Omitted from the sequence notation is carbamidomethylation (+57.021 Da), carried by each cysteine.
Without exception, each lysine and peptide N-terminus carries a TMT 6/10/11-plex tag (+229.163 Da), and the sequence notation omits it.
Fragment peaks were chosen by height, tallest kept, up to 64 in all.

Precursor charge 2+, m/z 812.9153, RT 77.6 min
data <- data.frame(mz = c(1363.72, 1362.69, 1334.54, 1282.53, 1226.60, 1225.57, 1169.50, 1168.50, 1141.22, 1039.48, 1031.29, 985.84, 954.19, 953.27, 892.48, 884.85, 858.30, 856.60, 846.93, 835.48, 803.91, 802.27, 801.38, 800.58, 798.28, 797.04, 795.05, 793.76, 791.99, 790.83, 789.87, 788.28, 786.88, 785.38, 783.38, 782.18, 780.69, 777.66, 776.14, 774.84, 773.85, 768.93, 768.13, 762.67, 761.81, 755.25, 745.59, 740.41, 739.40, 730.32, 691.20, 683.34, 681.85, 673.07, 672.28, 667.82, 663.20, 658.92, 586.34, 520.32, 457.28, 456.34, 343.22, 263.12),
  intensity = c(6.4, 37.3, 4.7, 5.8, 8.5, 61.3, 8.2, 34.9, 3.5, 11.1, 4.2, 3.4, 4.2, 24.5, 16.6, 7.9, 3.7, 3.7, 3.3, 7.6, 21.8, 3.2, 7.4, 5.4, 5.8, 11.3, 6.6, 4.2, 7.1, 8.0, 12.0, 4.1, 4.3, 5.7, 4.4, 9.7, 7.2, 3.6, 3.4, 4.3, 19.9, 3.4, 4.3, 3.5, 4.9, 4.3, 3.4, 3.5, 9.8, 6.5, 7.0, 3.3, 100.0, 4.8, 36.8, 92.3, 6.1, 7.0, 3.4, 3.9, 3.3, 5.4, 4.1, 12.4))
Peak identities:
263.12 y2 +PF
586.34 y5 +EGH
953.27 y8 +YGF
1169.50 y10 +TD
1282.53 y11 +L
343.22 b1 +I
456.34 b2 +L
672.28 b4 +TD
835.48 b5 +Y
892.48 b6 +G
1039.48 b7 +F
1168.50 b8 +E
1225.57 b9 +G
1362.69 b10 +H
681.85 b10 2+
803.91 precursor-H2O 2+
954.19 y8 isotope
1226.60 b9 isotope
1363.72 b10 isotope
Leading candidate: ILTDYGFEGHPF
Conf.: 0.99
Other possibilities: none found
Error: +1.5 ppm; Backbone bonds with an ion: 9 of 11; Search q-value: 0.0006; From protein: NADH dehydrogenase [ubiquinone] iron-sulfur protein 3, mitochondrial (Ndufs3, Q9DCT2); Residues: 186-197; Protein's organism: Mus musculus; Precursor neutral mass: 1623.816 Da

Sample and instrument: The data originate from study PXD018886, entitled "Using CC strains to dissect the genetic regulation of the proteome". The sample was obtained from Mus musculus. Sample details: material: liver; strain: Collaborative Cross inbred strains (mixed); mixed: 10 Collaborative Cross mice of both sexes plus pooled reference channel. The digest was prepared with trypsin. Fragment spectra were generated by CID and measured on Orbitrap Fusion Lumos. Fragment tolerance: 0.5 m/z.